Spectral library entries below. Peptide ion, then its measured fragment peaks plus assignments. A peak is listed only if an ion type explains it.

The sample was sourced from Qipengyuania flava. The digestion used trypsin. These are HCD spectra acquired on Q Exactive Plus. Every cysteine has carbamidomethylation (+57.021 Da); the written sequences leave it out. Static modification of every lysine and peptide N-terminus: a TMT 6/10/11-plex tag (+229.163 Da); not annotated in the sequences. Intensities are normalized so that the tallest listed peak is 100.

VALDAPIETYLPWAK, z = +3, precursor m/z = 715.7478
102.055 6 Imm-E
136.075 59 Imm-Y
159.091 5 Imm-W
183.149 10 PI-CO internal
211.143 9 PI internal
230.170 22 whole tag
256.144 11 PW-CO internal
284.140 10 PW internal
329.237 5 b1
340.186 13 PIE internal
365.725 22 y4^2
376.275 34 y1
400.276 7 b2
447.312 46 y2
513.357 8 b3
628.386 35 b4
633.391 22 y3
699.422 92 b5
730.442 100 y4
843.526 10 y5
909.559 17 b7
1038.599 8 b8
1121.635 15 b9-H2O
1139.649 7 b9
1302.712 3 b10
How sure: confident

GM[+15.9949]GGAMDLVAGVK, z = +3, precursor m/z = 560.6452
104.053 17 Imm-M
230.170 41 whole tag
247.074 25 MD internal
376.275 69 y1
475.341 15 y2
532.364 90 y3
548.269 7 b4
603.401 94 y4
619.307 61 b5
702.464 6 y5
750.341 5 b6
801.375 30 b7-CH4SO
865.372 100 b7
914.455 5 b8-CH4SO
978.465 38 b8
1077.532 4 b9
How sure: confident

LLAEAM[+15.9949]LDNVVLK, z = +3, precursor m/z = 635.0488
102.055 11 Imm-E
230.170 54 whole tag
315.258 8 a1
343.163 4 LDN internal
343.252 17 b1
376.275 78 y1
456.340 15 b2
489.359 100 y2
527.375 14 b3
588.427 94 y3
656.417 42 b4
687.494 13 y4
709.442 4 b5-H2O
727.454 61 b5
801.541 9 y5
810.492 13 b6-CH4SO
874.488 47 b6
How sure: confident

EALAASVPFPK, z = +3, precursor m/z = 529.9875
120.081 8 Imm-F
141.065 3 AS-H2O internal
159.076 1 AS internal
217.133 37 PF-CO internal
230.170 19 whole tag
237.167 9 y2^2
245.128 10 PF internal
310.699 1 y3^2
359.210 5 b1
376.275 25 y1
430.247 13 b2
473.328 100 y2
515.337 3 a3
543.333 29 b3
614.370 29 b4
620.394 9 y3
657.409 1 a5
685.406 20 b5
717.448 23 y4
744.444 3 a6
754.427 37 b6-H2O
772.438 22 b6
853.499 7 b7-H2O
871.514 1 b7
How sure: confident

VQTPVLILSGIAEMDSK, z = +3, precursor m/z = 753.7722
329.181 3 SGIA internal
329.238 5 b1
376.275 31 y1
457.298 6 b2
463.307 62 y2
540.329 3 b3-H2O
558.344 21 b3
560.322 3 y3-H2O
578.334 44 y3
709.373 39 y4
820.404 8 y5-H2O
838.416 39 y5
867.548 100 b6
891.442 3 y6-H2O
909.453 47 y6
980.631 49 b7
1022.536 5 y7
1079.560 11 y8
1093.713 9 b8
1166.593 13 y9
1219.761 3 b10-H2O
1237.769 7 b10
1279.678 5 y10
How sure: confident